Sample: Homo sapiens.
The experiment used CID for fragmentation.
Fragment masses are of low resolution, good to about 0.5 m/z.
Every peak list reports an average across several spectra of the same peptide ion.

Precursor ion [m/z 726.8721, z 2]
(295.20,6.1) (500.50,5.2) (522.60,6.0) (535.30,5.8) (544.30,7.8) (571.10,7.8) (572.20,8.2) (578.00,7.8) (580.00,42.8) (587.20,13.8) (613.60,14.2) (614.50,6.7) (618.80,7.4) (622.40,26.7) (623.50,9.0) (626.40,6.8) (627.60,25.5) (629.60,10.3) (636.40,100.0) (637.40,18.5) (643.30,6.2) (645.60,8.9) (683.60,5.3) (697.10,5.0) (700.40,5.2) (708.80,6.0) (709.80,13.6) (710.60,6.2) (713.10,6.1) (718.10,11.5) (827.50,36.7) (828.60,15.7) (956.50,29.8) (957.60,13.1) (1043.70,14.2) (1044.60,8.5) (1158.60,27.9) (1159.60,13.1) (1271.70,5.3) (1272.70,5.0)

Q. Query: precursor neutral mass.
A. Multiplying (m/z − 1.00728) by 2 gives a neutral mass of 1451.730 Da.

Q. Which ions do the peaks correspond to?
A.
295.20 → y2
500.50 → b4
580.00 → b10++
626.40 → y5
636.40 → b11++
700.40 → a6
718.10 → precursor-H2O++
827.50 → b7
828.60 → b7 13C
956.50 → b8
957.60 → b8 13C
1043.70 → b9
1044.60 → b9 13C
1158.60 → b10
1159.60 → b10 13C
1271.70 → b11
1272.70 → b11 13C

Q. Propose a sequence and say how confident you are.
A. KKGWEVVESDLY 0.99

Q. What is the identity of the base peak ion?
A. That's b11++ at m/z 636.40, in other words the first 11 residues (KKGWEVVESDL), charge 2+.

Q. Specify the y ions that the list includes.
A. y2 and y5.

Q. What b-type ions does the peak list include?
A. b4, b7, b8, b9, b10 and b11.

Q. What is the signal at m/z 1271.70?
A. Assignment for m/z 1271.70: b11, i.e. the first 11 residues (KKGWEVVESDL), charge 1+.